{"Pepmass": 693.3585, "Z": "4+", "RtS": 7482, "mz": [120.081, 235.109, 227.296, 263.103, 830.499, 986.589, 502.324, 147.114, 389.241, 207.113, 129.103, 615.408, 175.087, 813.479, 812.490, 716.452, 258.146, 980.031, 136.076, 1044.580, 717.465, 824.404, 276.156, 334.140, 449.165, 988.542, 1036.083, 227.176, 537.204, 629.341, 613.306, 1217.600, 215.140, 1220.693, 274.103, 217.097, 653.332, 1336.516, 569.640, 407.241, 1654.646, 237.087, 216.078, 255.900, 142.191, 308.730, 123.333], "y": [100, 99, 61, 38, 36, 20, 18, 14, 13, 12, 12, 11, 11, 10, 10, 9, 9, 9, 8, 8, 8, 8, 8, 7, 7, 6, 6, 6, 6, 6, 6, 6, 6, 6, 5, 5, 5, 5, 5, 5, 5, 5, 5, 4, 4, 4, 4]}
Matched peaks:
  120.081 immonium F
  235.109 a2
  263.103 b2
  830.499 y7
  986.589 y9
  502.324 y4
  147.114 y1
  389.241 y3
  129.103 y1-H2O
  615.408 y5
  813.479 y7-NH3
  812.490 y7-H2O
  716.452 y6
  258.146 y2-H2O
  1044.580 y20++
  276.156 y2
  334.140 b3
  449.165 b4
  227.176 int IL
  215.140 int TI
  1220.693 y11
  274.103 int ADS
  407.241 y7-NH3++
Proposed sequence: DFADSFLGAQREAAASFGVNTILLEK [99%]
PTMs: none; Molecular formula: C124H192N32O40; Calculated mass: 2769.3974 Da; Mass error: +2.7 ppm; Bond coverage: 13 of 25; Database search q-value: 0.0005; Measured neutral mass: 2769.405 Da

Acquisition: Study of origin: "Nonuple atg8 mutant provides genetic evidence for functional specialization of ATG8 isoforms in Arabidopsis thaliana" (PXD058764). The sample comes from Arabidopsis thaliana. Recorded for this sample: strain: Col-0; material: seedlings, 7-day-old; extract: streptavidin pull-down of biotinylated proteins, on-bead trypsin digest. Digested with trypsin. Spectra were acquired by HCD fragmentation; the instrument was Orbitrap Exploris 480.